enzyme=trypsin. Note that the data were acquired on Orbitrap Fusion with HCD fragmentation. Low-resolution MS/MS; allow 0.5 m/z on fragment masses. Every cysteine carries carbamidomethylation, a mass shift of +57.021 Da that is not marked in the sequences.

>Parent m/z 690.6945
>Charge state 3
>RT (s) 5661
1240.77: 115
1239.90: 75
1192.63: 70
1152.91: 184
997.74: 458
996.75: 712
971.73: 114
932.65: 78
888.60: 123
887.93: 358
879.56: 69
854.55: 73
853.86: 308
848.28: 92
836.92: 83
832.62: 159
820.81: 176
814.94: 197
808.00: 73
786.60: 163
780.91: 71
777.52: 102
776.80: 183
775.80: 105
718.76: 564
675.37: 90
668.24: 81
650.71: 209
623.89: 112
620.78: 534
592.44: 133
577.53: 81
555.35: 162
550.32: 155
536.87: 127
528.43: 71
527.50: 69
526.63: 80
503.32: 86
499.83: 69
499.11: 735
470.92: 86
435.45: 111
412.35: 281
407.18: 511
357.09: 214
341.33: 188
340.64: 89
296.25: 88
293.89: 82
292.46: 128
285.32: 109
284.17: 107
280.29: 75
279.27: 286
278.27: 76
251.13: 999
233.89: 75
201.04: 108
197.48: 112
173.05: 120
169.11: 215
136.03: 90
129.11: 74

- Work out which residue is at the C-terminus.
  Arginine (R).

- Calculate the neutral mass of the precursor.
  2069.062 Da = 3 × (m/z − 1.00728).

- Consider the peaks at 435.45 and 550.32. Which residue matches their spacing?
  They sit 114.87 apart, and that matches aspartate (D) (residue mass 115.03).

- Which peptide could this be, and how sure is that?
  DYQLDPVSGVPLHVDFLR
Confidence in the match: 99%
Close rivals: none in contention

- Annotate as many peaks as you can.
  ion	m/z
Y immonium	136.03
a2	251.13
b2	279.27
b3	407.18
y3	435.45
y8++	499.11
b4-NH3	503.32
y4	550.32
y11++	620.78
y13++	718.76
y6	786.60
y15++	832.62
y8	996.75
y8 iso1	997.74
y10	1152.91
y11	1239.90